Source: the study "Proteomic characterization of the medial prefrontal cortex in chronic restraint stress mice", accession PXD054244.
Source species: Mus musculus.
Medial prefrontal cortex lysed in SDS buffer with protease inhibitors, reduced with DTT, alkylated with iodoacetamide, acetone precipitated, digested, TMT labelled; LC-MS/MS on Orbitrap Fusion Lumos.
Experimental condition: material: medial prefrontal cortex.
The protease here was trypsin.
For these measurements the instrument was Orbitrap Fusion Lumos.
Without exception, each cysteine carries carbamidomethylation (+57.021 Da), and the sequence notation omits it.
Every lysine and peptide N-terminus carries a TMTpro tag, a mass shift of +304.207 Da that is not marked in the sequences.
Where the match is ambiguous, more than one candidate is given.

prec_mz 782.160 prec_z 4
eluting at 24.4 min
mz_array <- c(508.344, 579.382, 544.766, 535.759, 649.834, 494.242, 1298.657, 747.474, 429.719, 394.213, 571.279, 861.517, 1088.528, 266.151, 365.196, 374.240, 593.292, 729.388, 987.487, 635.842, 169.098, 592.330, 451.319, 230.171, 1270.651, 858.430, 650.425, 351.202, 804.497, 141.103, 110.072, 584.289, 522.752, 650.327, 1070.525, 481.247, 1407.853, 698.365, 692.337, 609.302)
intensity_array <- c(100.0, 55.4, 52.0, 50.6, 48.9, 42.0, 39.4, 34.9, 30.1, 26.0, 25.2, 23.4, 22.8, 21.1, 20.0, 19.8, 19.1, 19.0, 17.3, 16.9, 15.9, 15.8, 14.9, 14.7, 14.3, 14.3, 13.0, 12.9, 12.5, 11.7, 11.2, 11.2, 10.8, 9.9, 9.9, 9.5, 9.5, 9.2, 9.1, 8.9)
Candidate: TEGHEETPLPPAQSQTQEGGPAAGK (confidence 0.99)
Mods: only the fixed ones
Molecular formula: C121[13C]14H215N33[15N]4O47
Calculated monoisotopic mass: 3124.5922 Da
Explained intensity: 87%
Source protein: Microtubule-associated protein 6 (Map6, Q7TSJ2)
Taxon: Mus musculus
Order taken from the database: T1-G3, P11-E18
What each peak is: 110.072 is H immonium, 141.103 is int PA-CO, 169.098 is int PA, 266.151 is int PPA, 365.196 is b4++, 374.240 is y5++, 394.213 is int PPAQ, 429.719 is b5++, 451.319 is y1, 481.247 is int PPAQS, 494.242 is b6++, 508.344 is y2, 535.759 is b7-H2O++, 544.766 is b7++, 579.382 is y3, 584.289 is b8-H2O++, 592.330 is b3, 593.292 is b8++, 609.302 is int PPAQSQ, 649.834 is b9++, 650.425 is y4, 698.365 is b10++, 729.388 is b4, 747.474 is y5, 804.497 is y6, 858.430 is b5, 861.517 is y7, 987.487 is b6, 1070.525 is b7-H2O, 1088.528 is b7, 1298.657 is b9